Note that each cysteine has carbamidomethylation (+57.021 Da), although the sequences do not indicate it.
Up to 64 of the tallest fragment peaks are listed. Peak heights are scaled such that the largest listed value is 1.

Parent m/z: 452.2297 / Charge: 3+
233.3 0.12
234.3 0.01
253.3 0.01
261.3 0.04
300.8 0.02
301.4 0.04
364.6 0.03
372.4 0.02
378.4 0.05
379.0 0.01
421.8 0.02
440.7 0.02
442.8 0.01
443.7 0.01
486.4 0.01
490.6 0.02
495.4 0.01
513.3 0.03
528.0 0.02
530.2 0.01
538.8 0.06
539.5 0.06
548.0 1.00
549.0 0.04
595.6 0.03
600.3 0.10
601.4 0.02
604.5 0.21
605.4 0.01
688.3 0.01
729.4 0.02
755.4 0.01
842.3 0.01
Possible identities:
* FIDHLEGGNAPGK (secure, 99%)
Formula: C60H91N17O19
Share of listed intensity explained: 80%
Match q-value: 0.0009
Neutral mass: 1353.667 Da
Peak assignments: 233.3 [a2]; 261.3 [b2]; 378.4 [b6 2+]; 490.6 [y10 2+]; 513.3 [b4]; 538.8 [y11-H2O 2+]; 548.0 [y11 2+]; 595.6 [y12-H2O 2+]; 600.3 [y7]; 601.4 [y7 M+1]; 604.5 [y12 2+]; 729.4 [y8]

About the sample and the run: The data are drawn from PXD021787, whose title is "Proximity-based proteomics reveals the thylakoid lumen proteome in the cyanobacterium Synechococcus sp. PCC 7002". The study's record names Synechococcus sp. and Picosynechococcus sp. PCC 7002. Conditions of this sample: strain: PCC 7002; material: cells; medium: A+ medium, 37 °C, continuous light; treatment: biotin-phenol 2.5 mM 30 min then H2O2 10 mM 1 min (APEX2 labelling); extract: streptavidin enrichment of biotinylated proteins, on-bead trypsin digest. For digestion, trypsin was used. Source instrument: Q Exactive HF-X. Fragments were measured at unit resolution, so match them within 0.5 m/z.